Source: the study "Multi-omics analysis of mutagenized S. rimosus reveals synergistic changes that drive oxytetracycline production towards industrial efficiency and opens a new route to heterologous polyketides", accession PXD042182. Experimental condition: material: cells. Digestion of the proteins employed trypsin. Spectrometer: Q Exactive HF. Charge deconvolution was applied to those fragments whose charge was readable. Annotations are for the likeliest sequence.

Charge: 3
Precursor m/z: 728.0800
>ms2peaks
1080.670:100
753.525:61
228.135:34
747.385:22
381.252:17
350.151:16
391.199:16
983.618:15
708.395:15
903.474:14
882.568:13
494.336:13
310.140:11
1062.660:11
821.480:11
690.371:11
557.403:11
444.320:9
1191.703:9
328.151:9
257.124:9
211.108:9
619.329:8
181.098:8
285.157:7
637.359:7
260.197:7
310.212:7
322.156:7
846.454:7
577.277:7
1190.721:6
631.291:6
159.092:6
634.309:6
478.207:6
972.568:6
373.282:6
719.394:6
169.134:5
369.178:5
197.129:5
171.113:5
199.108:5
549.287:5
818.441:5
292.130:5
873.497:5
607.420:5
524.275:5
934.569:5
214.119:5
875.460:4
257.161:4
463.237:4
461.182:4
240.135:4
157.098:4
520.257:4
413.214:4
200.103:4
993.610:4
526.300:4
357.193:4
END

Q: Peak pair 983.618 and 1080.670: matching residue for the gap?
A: Delta = 97.052; match: proline (P) (residue mass 97.053).

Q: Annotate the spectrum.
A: 1080.67 -> y10, 753.53 -> y7, 228.14 -> b2, 747.39 -> b6, 381.25 -> PVLA internal, 350.15 -> YW internal, 391.20 -> b3, 983.62 -> y9, 903.47 -> b8, 882.57 -> y8, 494.34 -> PVLAI internal, 310.14 -> PTE-H2O internal, 1062.66 -> y10-H2O, 557.40 -> y5, 444.32 -> y4, 1191.70 -> y11-NH3, 328.15 -> PTE internal, 257.12 -> GAQ internal, 211.11 -> b2-NH3, 181.10 -> PT-H2O internal, 285.16 -> GVGA internal, 637.36 -> PTEPVL internal, 260.20 -> y2, 310.21 -> PVL internal, 322.16 -> YW-CO internal, 846.45 -> b7, 577.28 -> b4, 1190.72 -> y11-H2O, 159.09 -> imm. W, 478.21 -> QYW internal, 373.28 -> y3, 719.39 -> a6, 169.13 -> PV-CO internal, 197.13 -> PV internal, 171.11 -> LG internal, 199.11 -> PT internal, 549.29 -> a4, 292.13 -> QY internal, 607.42 -> PVLAIL internal, 524.28 -> PTEPV internal, 214.12 -> GVG internal, 463.24 -> YWL internal, 157.10 -> GV internal, 520.26 -> YWLG internal, 200.10 -> AQ internal, 357.19 -> WLG internal

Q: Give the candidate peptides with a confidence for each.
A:
- VQYWLGVGAQPTEPVLAILK: near certain, 99%

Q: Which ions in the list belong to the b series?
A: b2, b3, b4, b6, b7 and b8.

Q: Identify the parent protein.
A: Small ribosomal subunit protein bS16 (rpsP, A0ABY3YXC1), residues 56 to 75.

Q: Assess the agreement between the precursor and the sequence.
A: Theoretical m/z 728.0805; mass error -0.7 ppm.

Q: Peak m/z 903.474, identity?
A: The peak at m/z 903.474 is the ion b8, which here means the first 8 residues (VQYWLGVG), charge 1+.